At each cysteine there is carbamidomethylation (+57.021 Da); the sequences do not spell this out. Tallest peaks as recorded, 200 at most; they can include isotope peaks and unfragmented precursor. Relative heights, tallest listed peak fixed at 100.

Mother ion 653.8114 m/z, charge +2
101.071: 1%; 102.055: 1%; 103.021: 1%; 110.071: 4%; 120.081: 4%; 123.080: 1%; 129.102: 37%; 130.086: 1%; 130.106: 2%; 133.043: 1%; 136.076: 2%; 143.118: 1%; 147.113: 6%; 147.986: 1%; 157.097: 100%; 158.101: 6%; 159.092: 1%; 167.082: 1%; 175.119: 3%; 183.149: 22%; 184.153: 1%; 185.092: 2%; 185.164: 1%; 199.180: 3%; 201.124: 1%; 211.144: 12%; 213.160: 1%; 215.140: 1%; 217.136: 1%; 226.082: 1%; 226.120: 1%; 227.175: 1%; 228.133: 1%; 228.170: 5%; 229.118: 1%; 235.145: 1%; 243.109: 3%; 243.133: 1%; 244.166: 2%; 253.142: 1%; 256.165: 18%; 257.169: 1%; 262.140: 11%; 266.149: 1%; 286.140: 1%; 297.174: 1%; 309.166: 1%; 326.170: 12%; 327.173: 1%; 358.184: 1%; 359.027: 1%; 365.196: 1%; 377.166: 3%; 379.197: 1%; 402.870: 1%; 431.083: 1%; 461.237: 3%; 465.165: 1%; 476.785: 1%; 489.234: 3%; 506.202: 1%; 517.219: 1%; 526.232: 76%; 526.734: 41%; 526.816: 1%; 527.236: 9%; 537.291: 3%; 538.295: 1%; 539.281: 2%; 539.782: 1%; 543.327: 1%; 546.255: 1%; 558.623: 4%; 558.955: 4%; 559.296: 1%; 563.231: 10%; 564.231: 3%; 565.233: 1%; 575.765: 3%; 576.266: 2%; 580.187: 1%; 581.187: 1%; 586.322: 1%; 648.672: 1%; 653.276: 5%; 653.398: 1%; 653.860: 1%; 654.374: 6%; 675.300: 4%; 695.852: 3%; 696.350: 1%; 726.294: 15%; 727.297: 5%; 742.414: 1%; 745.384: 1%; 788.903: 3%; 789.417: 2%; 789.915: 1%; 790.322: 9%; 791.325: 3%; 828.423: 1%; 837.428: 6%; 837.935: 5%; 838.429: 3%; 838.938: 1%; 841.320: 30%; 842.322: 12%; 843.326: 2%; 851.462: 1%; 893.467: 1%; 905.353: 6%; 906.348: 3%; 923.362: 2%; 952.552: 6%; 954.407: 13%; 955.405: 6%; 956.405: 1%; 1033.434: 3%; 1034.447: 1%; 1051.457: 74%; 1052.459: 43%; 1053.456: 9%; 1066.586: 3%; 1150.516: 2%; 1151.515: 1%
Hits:
1. (carb)-LVPLDYGEDDK [confident, 99%]
Modifications: carbamylation on the N-terminus | Formula: C57H87N13O22 | Calculated mass: 1305.6089 Da | Error: -0.5 ppm | Backbone bonds with an ion: 9 of 10 | Species: Homo sapiens | Neutral mass: 1305.608 Da | Residues the ladder does not order: G7-E8
What each peak is: imm(E) at 102.055, a1+ at 129.102, y1-NH3+ at 130.086, a1+ iso1 at 130.106, imm(Y) at 136.076, y1+ at 147.113, b1+ at 157.097, b1+ iso1 at 158.101, internal PL-CO at 183.149, internal PL-CO iso1 at 184.153, internal LD-CO at 201.124, internal PL at 211.144, a2+ at 228.170, internal LD at 229.118, b2+ at 256.165, b2+ iso1 at 257.169, y2+ at 262.140, internal PLD at 326.170, internal PLD iso1 at 327.173, y3+ at 377.166, internal PLDY at 489.234, y9++ at 526.232, y9++ iso1 at 526.734, y9++ iso2 at 527.236, internal PLDYG at 546.255, y5+ at 563.231, y5+ iso1 at 564.231, y5+ iso2 at 565.233, y10++ at 575.765, y10++ iso1 at 576.266, internal PLDYGE at 675.300, y6+ at 726.294, y6+ iso1 at 727.297, y7+ at 841.320, y7+ iso1 at 842.322, y7+ iso2 at 843.326, y8+ at 954.407, y8+ iso1 at 955.405, y8+ iso2 at 956.405, y9+ at 1051.457, y9+ iso1 at 1052.459, y9+ iso2 at 1053.456, y10+ at 1150.516, y10+ iso1 at 1151.515

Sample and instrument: Species of origin: Homo sapiens. Sample details: strain: U2OS; treatment: hydroxyurea; time: 2 h; extract: His10-SUMO-2 conjugate purification (denaturing). The digesting enzyme was trypsin. Fragment ions were generated by HCD.